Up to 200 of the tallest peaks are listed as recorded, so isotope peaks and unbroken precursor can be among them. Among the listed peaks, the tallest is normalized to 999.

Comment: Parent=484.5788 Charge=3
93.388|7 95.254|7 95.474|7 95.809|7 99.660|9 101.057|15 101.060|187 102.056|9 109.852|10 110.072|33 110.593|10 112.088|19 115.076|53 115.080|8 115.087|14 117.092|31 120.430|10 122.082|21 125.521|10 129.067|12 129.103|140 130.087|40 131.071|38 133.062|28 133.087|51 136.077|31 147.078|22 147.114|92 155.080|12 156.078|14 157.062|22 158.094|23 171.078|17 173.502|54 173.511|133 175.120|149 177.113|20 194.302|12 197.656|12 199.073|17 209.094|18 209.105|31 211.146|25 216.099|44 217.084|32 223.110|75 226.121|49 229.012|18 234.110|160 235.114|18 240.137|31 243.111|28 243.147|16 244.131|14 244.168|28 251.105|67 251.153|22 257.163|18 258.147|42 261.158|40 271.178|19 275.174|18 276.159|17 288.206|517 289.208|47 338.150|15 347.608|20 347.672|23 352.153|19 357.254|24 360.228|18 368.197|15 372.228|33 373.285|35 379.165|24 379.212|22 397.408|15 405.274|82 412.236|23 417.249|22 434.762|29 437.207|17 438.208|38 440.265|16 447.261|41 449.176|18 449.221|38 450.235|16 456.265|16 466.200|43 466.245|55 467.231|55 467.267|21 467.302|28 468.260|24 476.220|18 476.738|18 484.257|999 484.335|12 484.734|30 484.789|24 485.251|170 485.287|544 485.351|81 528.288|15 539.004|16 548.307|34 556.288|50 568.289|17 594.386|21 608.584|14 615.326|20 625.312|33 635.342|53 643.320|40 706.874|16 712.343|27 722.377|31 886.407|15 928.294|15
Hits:
- RPASSGSSSSTSVNK (fairly high, 90%)
Modified residues: none | Mass error: +9.2 ppm | Explained intensity: 13% | Bond coverage: 10 of 14 | Protein match: Inositol hexakisphosphate and diphosphoinositol-pentakisphosphate kinase (VIP1, Q06685) | Residues: 1129-1143 | Order not fixed by the main ion series: R1-S4, S5-G6
Peak identities:
y1-H2O	129.10
y1	147.11
y6	635.34
b6	556.29
y4	447.26
y2	261.16
y1-NH3	130.09
b7	643.32
y5	548.31
b7-H2O	625.31
y7	722.38
b8-H2O	712.34
b4	412.24
a7	615.33
immonium R-NH3	112.09
y3	360.23
y2-H2O	243.15
b10-H2O	886.41
y2-NH3	244.13

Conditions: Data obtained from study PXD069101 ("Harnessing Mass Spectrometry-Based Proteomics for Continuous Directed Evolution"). In terms of species, the sample is from Saccharomyces cerevisiae. Recorded for this sample: method: nano C18 LC, Orbitrap Fusion DDA, label-free. The peptides come from proteins digested with trypsin. The data were collected using HCD fragmentation.